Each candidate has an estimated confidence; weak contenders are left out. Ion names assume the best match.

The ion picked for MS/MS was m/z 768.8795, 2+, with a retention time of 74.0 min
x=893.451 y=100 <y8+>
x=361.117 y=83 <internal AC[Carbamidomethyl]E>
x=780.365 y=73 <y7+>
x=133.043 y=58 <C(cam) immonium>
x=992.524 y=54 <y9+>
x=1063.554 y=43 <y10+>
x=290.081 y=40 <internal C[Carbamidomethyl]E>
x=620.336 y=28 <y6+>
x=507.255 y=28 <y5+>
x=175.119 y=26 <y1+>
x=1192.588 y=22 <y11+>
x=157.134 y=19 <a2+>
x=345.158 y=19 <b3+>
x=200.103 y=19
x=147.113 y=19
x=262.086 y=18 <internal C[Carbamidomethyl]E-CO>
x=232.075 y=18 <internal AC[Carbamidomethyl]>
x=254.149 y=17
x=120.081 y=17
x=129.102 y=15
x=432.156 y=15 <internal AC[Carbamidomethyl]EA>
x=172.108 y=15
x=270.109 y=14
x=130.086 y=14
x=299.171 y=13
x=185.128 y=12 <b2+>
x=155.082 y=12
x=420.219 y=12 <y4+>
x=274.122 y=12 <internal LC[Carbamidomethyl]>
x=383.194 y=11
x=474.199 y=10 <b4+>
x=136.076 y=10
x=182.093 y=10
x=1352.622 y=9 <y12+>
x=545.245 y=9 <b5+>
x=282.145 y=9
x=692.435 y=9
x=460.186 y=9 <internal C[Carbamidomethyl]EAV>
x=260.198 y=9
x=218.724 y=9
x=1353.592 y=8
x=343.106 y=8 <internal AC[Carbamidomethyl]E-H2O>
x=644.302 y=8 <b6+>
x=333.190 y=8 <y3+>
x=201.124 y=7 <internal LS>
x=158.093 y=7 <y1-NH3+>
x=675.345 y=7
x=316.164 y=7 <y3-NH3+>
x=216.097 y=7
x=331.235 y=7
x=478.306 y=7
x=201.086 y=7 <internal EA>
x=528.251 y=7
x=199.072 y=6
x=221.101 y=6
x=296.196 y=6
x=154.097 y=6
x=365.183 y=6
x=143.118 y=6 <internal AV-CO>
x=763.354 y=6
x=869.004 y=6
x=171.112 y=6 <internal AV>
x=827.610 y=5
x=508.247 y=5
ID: LAC[Carbamidomethyl]EAVLC[Carbamidomethyl]LSSGTR (very high, 99%)
PTMs: carbamidomethylation on C3 and carbamidomethylation on C8
Monoisotopic mass: 1535.7436 Da
Precursor error: +0.6 ppm
Cleavages seen: 11 of 13
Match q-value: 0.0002
From protein: Conjugal transfer protein (PMIP19, B1VJ58)
Residues: 30-43
Organism: Proteus mirabilis
Order not fixed by the main ion series: L1-A2, G12-T13

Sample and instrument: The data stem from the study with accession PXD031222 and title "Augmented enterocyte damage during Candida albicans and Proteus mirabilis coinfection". Organisms in this study: Candida albicans and Proteus mirabilis HI4320. Experimental condition: strain: HI4320; medium: KBM cell culture medium; treatment: none (unconditioned medium); time: 5 h. The proteins had been digested by trypsin. Measured on Q Exactive HF.